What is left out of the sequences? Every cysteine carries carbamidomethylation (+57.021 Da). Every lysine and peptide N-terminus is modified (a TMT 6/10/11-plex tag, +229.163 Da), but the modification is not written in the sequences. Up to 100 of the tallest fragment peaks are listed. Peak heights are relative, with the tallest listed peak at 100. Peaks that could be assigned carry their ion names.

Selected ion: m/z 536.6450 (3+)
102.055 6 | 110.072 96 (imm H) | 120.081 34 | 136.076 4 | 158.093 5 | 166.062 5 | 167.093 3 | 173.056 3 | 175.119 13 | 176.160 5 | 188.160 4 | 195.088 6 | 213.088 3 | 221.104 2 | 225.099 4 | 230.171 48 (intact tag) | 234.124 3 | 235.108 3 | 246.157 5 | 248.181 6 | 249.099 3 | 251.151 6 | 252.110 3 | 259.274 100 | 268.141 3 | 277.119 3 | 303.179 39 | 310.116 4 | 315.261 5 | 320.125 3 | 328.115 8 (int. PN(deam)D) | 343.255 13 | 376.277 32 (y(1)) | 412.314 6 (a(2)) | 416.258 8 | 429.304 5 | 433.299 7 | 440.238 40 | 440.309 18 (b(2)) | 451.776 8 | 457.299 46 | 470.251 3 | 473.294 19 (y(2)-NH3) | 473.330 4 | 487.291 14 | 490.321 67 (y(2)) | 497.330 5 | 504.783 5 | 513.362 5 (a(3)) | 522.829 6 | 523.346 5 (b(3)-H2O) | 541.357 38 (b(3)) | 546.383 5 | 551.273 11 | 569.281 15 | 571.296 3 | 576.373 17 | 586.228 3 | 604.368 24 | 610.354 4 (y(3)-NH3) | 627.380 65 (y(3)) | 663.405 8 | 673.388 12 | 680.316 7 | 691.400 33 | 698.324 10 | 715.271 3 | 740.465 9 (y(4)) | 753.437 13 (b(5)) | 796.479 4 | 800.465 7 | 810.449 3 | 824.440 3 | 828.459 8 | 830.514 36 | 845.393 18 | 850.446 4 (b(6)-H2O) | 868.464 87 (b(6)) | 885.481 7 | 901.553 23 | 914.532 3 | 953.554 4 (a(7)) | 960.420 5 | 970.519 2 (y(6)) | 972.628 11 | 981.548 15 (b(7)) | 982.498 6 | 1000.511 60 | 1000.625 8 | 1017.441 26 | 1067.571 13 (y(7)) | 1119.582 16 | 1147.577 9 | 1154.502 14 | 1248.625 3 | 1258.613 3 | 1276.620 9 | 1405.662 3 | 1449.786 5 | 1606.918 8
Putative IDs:
  PLTPN(deam)DIHNK (0.98)
Mods: deamidation on N5; Elemental formula: C66[13C]8H120N16[15N]2O21; Calculated monoisotopic mass: 1606.9085 Da; Precursor error: +2.9 ppm; From protein: Septum site-determining protein DivIVA (divIVA, P71021); Protein positions: 2-11; Observed mass: 1606.913 Da; Order not shown by the fragments: P1-L2

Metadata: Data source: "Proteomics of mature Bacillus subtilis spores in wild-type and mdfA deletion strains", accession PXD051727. Organism: Bacillus subtilis PY79. The sample: strain: PY79; material: mature spores; extract: high pH reversed-phase peptide fraction; fraction: 3. Proteins were subjected to digestion with trypsin. Analysis was carried out on Orbitrap Fusion.